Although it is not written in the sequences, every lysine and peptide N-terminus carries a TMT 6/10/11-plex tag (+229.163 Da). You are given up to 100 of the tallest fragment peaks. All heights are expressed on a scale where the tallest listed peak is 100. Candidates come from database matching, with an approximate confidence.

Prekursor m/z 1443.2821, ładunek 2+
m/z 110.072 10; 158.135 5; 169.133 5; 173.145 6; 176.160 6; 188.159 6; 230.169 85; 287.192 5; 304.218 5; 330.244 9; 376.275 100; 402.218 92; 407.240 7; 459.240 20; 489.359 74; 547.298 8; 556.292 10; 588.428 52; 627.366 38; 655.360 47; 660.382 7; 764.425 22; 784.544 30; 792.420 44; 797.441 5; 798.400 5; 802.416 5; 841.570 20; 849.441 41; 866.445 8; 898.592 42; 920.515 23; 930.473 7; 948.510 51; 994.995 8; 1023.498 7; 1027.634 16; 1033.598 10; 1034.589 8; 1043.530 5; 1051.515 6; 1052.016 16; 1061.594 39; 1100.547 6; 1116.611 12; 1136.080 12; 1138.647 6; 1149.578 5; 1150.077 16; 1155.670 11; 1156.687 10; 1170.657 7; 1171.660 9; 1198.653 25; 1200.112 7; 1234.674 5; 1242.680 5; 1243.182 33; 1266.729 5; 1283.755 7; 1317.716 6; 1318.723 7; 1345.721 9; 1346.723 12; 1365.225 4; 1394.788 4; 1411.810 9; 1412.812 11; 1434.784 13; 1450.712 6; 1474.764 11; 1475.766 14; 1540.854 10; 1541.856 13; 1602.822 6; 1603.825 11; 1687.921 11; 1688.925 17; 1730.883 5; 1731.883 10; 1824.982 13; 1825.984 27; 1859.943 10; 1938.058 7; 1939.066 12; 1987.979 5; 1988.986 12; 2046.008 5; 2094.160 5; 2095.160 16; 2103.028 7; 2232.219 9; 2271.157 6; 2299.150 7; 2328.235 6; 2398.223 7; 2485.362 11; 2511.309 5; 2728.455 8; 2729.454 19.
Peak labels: y1 +K at 376.275 | y2 +L at 489.359 | y3 +V at 588.428 | y5 +PV at 784.544 | y6 +G at 841.570 | y7 +G at 898.592 | y8 +E at 1027.634 | y10 +QQ at 1283.755 | y11 +Q at 1411.810 | y12 +E at 1540.854 | y13 +F at 1687.921 | y14 +H at 1824.982 | y15 +I at 1938.058 | y17 +GV at 2094.160 | y21(2+) at 1242.680 | b1 +G at 287.192 | b2 +D at 402.218 | b3 +G at 459.240 | b4 +P at 556.292 | b5 +V at 655.360 | b6 +H at 792.420 | b7 +G at 849.441 | b8 +V at 948.510 | b9 +I at 1061.594 | b10 +H at 1198.653 | b11 +F at 1345.721 | b12 +E at 1474.764 | b13 +Q at 1602.822 | b14 +Q at 1730.883 | b16 +QE at 1987.979 | b18(2+) +GG at 1051.515 | b20(2+) +PV at 1149.578 | y10-17 at 1266.729 | y11-17 at 1394.788 | a5 at 627.366 | a6 at 764.425 | a8 at 920.515 | a9 at 1033.598 | a10 at 1170.657 | a11 at 1317.716 | prec-17(2+) at 1434.784 | int(HGVI) at 407.240 | Imm-H at 110.072 | tag ion at 230.169 | a9+i at 1034.589 | a10+i at 1171.660 | a11+i at 1318.723 | b11+i at 1346.723 | y11+i at 1412.812 | b12+i at 1475.766 | y12+i at 1541.856 | b13+i at 1603.825 | y13+i at 1688.925 | b14+i at 1731.883 | y14+i at 1825.984 | y15+i at 1939.066 | b16+i at 1988.986
Sequences that fit:
1) GDGPVHGVIHFEQQQEGGPVVLK, almost certain, 99%
Formula: C124[13C]8H207N33[15N]2O37; Calculated monoisotopic mass: 2884.5601 Da; Mass error: -3.6 ppm

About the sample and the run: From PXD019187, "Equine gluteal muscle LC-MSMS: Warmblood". Source organism: Equus caballus. Experimental condition: strain: Warmblood; material: gluteus medius muscle; mixed groups: myofibrillar myopathy and control horses in one TMT10 set; extract: RIPA buffer protein extract, tryptic peptides. The proteins underwent trypsin digestion. The mass spectrometer used for acquisition was Q Exactive HF.